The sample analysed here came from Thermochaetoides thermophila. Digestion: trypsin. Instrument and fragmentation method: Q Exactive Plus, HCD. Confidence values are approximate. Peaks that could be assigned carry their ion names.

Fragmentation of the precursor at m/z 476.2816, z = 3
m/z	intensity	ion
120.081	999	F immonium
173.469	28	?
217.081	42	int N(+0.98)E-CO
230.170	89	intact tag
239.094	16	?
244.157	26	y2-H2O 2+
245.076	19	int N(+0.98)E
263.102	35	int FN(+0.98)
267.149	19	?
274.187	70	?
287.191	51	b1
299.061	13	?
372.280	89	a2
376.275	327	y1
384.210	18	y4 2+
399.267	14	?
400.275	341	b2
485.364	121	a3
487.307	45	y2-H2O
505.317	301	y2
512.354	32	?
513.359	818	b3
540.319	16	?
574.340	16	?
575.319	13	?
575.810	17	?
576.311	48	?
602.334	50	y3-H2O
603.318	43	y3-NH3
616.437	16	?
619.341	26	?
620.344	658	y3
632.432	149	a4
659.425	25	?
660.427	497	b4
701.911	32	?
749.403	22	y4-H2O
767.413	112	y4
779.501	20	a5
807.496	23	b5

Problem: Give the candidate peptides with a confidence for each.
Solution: (+229.16)-GLLFFN(+0.98)EK(+229.16)
Posterior probability: 0.99
Other candidates: none in contention

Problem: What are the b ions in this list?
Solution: b1, b2, b3, b4 and b5.